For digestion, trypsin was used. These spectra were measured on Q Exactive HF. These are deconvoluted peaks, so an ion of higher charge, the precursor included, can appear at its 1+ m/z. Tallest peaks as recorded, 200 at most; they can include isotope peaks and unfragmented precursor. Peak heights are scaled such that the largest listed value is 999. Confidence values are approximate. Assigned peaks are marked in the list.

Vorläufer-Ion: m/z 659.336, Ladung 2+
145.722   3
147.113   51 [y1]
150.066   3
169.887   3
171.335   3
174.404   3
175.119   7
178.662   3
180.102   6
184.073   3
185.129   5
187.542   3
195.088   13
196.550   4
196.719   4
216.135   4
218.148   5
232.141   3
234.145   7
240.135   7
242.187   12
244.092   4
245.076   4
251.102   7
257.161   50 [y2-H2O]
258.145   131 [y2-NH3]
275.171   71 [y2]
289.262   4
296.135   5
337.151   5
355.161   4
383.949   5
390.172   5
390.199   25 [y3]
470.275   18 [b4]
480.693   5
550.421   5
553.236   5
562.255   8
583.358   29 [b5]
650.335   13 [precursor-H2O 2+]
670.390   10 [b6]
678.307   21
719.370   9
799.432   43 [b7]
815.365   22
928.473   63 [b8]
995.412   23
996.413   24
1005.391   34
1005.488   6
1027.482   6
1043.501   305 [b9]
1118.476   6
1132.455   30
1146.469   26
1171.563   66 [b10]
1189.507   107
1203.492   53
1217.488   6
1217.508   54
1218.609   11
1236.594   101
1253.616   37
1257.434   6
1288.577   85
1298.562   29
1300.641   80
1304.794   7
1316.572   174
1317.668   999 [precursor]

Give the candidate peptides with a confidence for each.
RIAELSEEDQK
Confidence: very high

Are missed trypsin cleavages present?
1 in total, after R1.

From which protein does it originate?
GTP-binding protein 4 (Gtpbp4, Q99ME9), residues 295 to 305.